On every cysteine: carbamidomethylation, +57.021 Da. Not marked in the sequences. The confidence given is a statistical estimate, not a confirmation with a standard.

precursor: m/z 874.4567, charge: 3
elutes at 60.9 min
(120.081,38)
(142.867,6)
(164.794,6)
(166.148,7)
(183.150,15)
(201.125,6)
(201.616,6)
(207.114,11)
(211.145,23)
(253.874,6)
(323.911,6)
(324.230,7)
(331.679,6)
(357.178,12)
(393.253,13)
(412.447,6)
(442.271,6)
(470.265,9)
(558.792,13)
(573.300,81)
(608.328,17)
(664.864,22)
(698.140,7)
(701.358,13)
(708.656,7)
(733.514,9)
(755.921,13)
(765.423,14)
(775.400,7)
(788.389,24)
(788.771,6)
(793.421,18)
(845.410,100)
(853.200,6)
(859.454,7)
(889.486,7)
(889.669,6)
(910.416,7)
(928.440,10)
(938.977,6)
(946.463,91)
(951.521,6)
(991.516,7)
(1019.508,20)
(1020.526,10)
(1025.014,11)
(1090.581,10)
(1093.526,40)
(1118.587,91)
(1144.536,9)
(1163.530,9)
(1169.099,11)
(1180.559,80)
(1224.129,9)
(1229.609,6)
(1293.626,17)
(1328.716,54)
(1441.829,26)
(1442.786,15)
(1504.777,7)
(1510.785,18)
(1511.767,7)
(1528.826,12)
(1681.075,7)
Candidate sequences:
#1 VGEALVSHPEVPLISFTGSQPTAER [0.99]
Modifications: none; Formula: C116H185N31O38; Theoretical neutral mass: 2620.3497 Da; Precursor error: -0.5 ppm; Explained intensity: 72%; From protein: 2-aminomuconic semialdehyde dehydrogenase (Aldh8a1, Q8BH00); Species: Mus musculus; Measured neutral mass: 2620.348 Da
Fragment assignments: 120.081 [immonium F]; 183.150 [int. PL-CO]; 201.125 [int. IS]; 211.145 [int. PL]; 324.230 [int. PLI]; 357.178 [b4]; 470.265 [b5]; 573.300 [y5]; 608.328 [b12++]; 664.864 [b13++]; 701.358 [y6]; 755.921 [b15-H2O++]; 765.423 [a8]; 775.400 [b8-H2O]; 788.389 [y7]; 793.421 [b8]; 845.410 [y8]; 928.440 [y9-H2O]; 946.463 [y9]; 991.516 [a10]; 1019.508 [b10]; 1093.526 [y10]; 1118.587 [b11]; 1163.530 [y11-NH3]; 1180.559 [y11]; 1224.129 [b24++]; 1328.716 [b13]; 1528.826 [b15]

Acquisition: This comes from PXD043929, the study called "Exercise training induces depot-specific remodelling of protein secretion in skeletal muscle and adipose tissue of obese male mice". The biological source of the sample is Mus musculus. Sample conditions: material: visceral (epididymal) adipose tissue explant secretome; treatment: exercise training; health: obese; medium: EX-CELL 325 PF CHO serum-free medium. For digestion, trypsin was used.